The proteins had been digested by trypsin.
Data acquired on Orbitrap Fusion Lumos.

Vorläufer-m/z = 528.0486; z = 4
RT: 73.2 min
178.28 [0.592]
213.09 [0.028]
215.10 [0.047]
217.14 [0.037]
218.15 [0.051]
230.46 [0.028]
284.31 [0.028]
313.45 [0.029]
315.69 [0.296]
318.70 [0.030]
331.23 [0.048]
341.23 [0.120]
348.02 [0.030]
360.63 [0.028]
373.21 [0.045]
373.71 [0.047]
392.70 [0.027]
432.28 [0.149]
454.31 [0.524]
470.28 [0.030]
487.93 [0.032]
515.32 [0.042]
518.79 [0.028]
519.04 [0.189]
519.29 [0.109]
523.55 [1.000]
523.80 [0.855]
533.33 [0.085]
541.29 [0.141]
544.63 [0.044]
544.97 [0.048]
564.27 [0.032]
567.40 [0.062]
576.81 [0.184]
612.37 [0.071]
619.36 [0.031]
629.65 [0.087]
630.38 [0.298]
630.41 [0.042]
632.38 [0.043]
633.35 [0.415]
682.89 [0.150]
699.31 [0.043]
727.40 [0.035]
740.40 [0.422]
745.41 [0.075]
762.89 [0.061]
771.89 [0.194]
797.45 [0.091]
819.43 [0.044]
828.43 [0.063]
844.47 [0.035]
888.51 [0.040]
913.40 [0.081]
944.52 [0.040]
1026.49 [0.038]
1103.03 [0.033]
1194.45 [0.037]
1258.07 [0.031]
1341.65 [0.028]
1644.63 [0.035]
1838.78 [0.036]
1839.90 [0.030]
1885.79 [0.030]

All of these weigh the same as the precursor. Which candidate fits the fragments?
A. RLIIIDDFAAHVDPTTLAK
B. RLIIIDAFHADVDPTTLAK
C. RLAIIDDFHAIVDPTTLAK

C, namely RLAIIDDFHAIVDPTTLAK.

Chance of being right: 99%
Identified fragments: {"218.15": "y2", "331.23": "y3", "432.28": "y4", "533.33": "y5", "630.38": "y6", "315.69": "y6²⁺", "745.41": "y7", "373.21": "y7²⁺", "844.47": "y8", "771.89": "y14²⁺", "828.43": "y15²⁺", "341.23": "b3", "454.31": "b4", "567.40": "b5", "797.45": "b7", "944.52": "b8", "541.29": "b9²⁺", "576.81": "b10²⁺", "633.35": "b11²⁺", "682.89": "b12²⁺", "740.40": "b13²⁺", "515.32": "y5-H2O", "612.37": "y6-H2O", "727.40": "y7-H2O", "470.28": "y9-H2O²⁺", "762.89": "y14-H2O²⁺", "819.43": "y15-H2O²⁺", "523.55": "prec-H2O⁴⁺", "523.80": "prec-NH3⁴⁺", "213.09": "internal DP", "215.10": "internal VD"}